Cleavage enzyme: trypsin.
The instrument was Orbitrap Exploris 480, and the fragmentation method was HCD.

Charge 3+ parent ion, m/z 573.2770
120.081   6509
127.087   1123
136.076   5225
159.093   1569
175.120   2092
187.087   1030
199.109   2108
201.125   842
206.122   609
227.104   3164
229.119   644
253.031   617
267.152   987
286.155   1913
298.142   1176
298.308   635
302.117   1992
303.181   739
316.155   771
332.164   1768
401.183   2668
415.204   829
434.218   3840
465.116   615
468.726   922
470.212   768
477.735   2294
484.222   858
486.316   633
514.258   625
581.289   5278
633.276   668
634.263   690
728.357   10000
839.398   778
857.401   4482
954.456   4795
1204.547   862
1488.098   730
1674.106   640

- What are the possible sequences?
  1. VWDLSYPEFFMQR (0.99)

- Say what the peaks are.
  {"y5": 728.357, "immonium F": 120.081, "y4": 581.289, "immonium Y": 136.076, "y7": 954.456, "y6": 857.401, "y3": 434.218, "internal PE": 227.104, "b3": 401.183, "y7++": 477.735, "internal PE-CO": 199.109, "y1": 175.120, "internal WD": 302.117, "b2": 286.155, "immonium W": 159.093, "y7-H2O++": 468.726, "y9": 1204.547, "internal LS": 201.125, "y6-H2O": 839.398, "y2": 303.181, "internal DL": 229.119, "b4": 514.258}

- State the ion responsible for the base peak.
  Ion: y5. m/z: 728.357. Corresponds to the last 5 residues (FFMQR), charge 1+.